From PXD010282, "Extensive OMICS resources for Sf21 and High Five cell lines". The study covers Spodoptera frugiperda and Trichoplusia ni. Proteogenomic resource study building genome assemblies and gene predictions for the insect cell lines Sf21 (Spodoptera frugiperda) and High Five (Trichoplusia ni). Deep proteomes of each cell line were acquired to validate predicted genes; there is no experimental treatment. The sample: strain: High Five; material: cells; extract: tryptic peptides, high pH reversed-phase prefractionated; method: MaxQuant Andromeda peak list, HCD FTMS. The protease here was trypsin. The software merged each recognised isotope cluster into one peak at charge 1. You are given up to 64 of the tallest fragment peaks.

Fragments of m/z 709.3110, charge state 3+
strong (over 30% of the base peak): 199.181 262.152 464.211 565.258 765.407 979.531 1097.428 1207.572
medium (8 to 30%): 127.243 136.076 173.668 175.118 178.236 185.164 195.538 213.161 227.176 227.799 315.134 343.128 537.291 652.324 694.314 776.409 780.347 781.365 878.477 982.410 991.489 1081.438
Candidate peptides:
1) LLEGGEIDAMDDSSQTSDSR [high]
Modifications: none
Chemical formula: C83H136N24O39S
Error: -0.3 ppm
Matched intensity: 45%
Cleavages seen: 8 of 19
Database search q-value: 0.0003
Organism: Trichoplusia ni
Measured neutral mass: 2124.911 Da
Stretches of unproven order: E3-M10, D12-S13, S14-Q15, S17-D18
Fragment matches:
- y1, 175.12
- a2, 199.18
- b2, 227.18
- y2, 262.15
- y4, 464.21
- y5, 565.26
- y7, 780.35
- y9, 982.41
- y10, 1097.43